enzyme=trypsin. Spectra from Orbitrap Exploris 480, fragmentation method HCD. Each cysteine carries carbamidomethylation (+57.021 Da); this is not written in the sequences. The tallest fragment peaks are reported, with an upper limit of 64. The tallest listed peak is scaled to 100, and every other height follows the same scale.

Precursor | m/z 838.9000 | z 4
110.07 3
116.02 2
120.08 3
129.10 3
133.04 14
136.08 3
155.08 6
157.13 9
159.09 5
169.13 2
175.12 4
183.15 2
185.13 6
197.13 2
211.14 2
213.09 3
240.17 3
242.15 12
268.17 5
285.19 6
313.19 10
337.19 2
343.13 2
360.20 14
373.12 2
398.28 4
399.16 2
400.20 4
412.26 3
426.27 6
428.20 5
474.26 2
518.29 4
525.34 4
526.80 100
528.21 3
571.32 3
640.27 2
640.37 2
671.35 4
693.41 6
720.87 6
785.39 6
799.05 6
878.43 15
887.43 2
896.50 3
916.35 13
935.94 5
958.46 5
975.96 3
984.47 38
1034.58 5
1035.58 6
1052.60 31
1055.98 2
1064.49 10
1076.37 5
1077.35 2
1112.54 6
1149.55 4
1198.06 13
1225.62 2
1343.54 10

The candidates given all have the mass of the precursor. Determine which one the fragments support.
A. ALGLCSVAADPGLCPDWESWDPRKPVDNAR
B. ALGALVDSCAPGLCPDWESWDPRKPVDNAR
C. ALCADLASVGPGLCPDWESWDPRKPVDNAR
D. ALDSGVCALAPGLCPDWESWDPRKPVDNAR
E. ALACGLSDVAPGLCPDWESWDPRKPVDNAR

Candidate B, ALGALVDSCAPGLCPDWESWDPRKPVDNAR. Matched b and y ions per candidate: 19 for A, 24 for B, 18 for C, 19 for D and 19 for E.

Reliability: almost certain, 99%
Fragment matches: y1 175.12; y3 360.20; y6 671.35; y9 1052.60; y9²⁺ 526.80; y12²⁺ 720.87; y13²⁺ 785.39; y14²⁺ 878.43; y15²⁺ 935.94; y16²⁺ 984.47; y17²⁺ 1064.49; y19²⁺ 1149.55; y20²⁺ 1198.06; y20³⁺ 799.05; b2 185.13; b3 242.15; b4 313.19; b5 426.27; b6 525.34; b7 640.37; b9 887.43; b10 958.46; b12 1112.54; b13 1225.62; y9-H2O 1034.58; y9-NH3 1035.58; y9-NH3²⁺ 518.29; y16-NH3²⁺ 975.96; y17-NH3²⁺ 1055.98; a2 157.13; a4 285.19; a5 398.28; int PG 155.08; int PV-CO 169.13; int PV 197.13; int PD 213.09; int PGL 268.17; int CPD 373.12; int PDW 399.16; int PGLC 428.20; int PDWE 528.21; int PGLCPD 640.27; int PRKPVD 693.41; C(cam) immonium 133.04; W immonium 159.09